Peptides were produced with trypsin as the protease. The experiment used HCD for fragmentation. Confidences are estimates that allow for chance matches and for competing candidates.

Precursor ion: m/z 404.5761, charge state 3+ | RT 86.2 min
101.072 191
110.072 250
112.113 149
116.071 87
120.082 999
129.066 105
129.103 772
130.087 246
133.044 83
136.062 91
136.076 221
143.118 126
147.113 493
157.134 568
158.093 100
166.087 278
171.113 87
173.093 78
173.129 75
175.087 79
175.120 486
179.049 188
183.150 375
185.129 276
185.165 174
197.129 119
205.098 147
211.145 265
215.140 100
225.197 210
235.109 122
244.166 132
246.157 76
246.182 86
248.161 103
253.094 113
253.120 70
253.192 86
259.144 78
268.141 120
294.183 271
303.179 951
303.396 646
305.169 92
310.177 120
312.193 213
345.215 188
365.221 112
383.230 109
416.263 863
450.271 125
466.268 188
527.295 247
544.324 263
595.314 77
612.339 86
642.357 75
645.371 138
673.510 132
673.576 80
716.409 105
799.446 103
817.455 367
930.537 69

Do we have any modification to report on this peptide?
None.

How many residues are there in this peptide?
A total of 12 residues.

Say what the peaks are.
175.120 y1; 246.157 y2; 303.179 y3; 416.263 y4; 544.324 y5; 645.371 y6; 716.409 y7; 817.455 y8; 930.537 y9; 185.129 b2; 158.093 y1-NH3; 527.295 y5-NH3; 799.446 y8-H2O; 157.134 a2; 294.183 PLT-H2O internal; 312.193 PLT internal; 383.230 APLT internal; 612.339 PLTATQ internal; 101.072 Imm-Q

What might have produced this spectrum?
LAPLTATQLGAR
Chance of being right: 0.99

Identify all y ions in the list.
y1, y2, y3, y4, y5, y6, y7, y8 and y9.

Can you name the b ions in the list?
b2.

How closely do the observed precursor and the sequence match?
Against the calculated m/z of 404.5751, the error is +2.6 ppm.